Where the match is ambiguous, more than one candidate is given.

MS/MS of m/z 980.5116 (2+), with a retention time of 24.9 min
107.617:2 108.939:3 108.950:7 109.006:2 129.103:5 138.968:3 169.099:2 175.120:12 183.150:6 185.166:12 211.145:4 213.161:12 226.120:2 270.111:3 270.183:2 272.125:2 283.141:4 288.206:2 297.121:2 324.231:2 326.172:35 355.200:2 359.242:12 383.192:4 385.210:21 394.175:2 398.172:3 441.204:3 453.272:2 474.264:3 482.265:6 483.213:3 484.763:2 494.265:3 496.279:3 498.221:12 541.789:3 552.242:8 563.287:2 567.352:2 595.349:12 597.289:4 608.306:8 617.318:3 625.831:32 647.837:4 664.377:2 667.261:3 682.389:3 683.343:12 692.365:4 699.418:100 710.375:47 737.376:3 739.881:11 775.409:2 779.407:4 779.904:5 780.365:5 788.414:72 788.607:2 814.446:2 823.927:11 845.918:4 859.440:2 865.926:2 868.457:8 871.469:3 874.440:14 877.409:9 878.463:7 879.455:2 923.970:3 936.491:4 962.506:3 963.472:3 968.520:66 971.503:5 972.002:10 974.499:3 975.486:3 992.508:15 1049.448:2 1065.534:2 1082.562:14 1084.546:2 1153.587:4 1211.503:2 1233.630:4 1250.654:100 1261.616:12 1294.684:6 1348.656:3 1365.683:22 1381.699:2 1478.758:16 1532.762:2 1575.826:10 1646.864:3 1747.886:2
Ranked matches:
- LVGDPIDPANPGDPKDALR (confident, 99%)
Modified residues: none
Elemental formula: C85H138N24O29
Calculated monoisotopic mass: 1959.0062 Da
Precursor error: +1.3 ppm
Share of listed intensity explained: 85%
Backbone bonds with an ion: 17 of 18
Protein: Uncharacterized protein (DVU_1604, Q72BN1)
Taxon: Nitratidesulfovibrio vulgaris
Observed mass: 1959.009 Da
Assigned peaks:
169.099,internal PA
175.120,y1
183.150,internal PI-28
185.166,a2
211.145,internal PI
213.161,b2
270.111,internal GDP
270.183,b3
272.125,internal VGD
283.141,internal PAN
288.206,y2
326.172,internal DPI
359.242,y3
383.192,internal GDPI
385.210,b4
441.204,internal DPID
474.264,y4
482.265,b5
484.763,y9(2+)
494.265,internal PIDPA
541.789,y10(2+)
552.242,internal PANPGD
567.352,a6
595.349,b6
608.306,internal PIDPAN
617.318,y12-17(2+)
625.831,y12(2+)
682.389,y6-17
683.343,y13(2+)
692.365,b7-18
699.418,y6
710.375,b7
739.881,y14(2+)
779.407,y15-18(2+)
779.904,y15-17(2+)
788.414,y15(2+)
814.446,y7
845.918,y16(2+)
865.926,y17-17(2+)
871.469,y8
874.440,y17(2+)
878.463,b9
923.970,y18(2+)
968.520,y9
971.503,parent-18(2+)
972.002,parent-17(2+)
974.499,b10-18
975.486,b10-17
992.508,b10
1065.534,y10-17
1082.562,y10
1153.587,y11
1233.630,y12-17
1250.654,y12
1261.616,b13
1348.656,y13-17
1365.683,y13
1478.758,y14
1575.826,y15
1747.886,y17

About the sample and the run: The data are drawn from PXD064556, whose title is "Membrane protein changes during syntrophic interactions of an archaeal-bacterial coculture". The study covers Nitratidesulfovibrio vulgaris str. Hildenborough and Methanococcus maripaludis S2. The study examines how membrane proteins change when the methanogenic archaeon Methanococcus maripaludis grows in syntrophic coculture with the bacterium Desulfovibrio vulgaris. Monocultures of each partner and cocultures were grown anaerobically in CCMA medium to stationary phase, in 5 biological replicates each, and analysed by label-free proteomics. The sample: material: whole cells; medium: CCMA medium, anaerobic, 37 °C; time: stationary phase. Peptides were produced with trypsin as the protease. Instrument and fragmentation method: Orbitrap Exploris 480, HCD.